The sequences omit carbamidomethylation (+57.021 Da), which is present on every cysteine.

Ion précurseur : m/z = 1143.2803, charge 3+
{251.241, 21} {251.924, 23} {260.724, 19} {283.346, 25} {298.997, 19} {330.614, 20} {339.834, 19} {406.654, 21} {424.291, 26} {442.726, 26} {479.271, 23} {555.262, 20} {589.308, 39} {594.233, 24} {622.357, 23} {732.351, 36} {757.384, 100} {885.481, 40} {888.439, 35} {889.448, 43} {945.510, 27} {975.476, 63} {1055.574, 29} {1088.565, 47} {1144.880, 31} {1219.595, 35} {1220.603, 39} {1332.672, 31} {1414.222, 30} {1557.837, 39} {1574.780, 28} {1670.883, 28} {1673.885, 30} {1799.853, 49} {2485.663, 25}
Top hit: RVFADKEVILSGGAINSPQLLMLSGVGNADDLK
Chance of being right: 90%
Other possibilities: -
PTMs: none | Calculated monoisotopic mass: 3426.8181 Da | Error: +0.3 ppm | Matched intensity: 34% | Protein match: Choline dehydrogenase (chdh, A0A8P4KQV1) | Species: Dicentrarchus labrax | Stretches of unproven order: R1-D5, K6-V8, I9-S17, P18-L20, G25-V26, G27-K33
Fragment assignments: 589.308 = b5 | 732.351 = y7 | 888.439 = y9 | 945.510 = b8 | 975.476 = y10 | 1088.565 = y11 | 1219.595 = y12 | 1220.603 = y12 13C | 1332.672 = y13 | 1670.883 = y16

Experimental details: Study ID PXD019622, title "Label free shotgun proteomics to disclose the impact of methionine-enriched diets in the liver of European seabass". Sample origin: Dicentrarchus labrax. The protease here was trypsin. Which instrument? Q Exactive.